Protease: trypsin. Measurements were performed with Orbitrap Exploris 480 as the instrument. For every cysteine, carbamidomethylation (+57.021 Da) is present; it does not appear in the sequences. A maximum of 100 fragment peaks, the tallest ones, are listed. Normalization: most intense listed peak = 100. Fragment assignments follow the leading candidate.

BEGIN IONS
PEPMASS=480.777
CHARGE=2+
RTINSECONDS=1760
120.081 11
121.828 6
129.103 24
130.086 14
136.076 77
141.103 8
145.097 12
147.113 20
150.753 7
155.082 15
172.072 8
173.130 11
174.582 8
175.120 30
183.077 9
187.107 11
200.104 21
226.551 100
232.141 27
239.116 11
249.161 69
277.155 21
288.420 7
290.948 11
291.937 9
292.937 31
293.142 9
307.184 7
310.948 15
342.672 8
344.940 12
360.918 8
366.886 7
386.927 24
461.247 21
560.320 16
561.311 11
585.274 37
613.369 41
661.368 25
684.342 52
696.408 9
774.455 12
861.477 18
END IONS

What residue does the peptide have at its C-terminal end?
Arginine (R).

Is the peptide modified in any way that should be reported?
No, there is none to report.

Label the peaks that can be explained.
{"175.120": "y1", "232.141": "y2", "461.247": "y5", "560.320": "y6", "661.368": "y7", "774.455": "y8", "861.477": "y9", "187.107": "b2"}

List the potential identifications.
VSLTVTAGGR 99%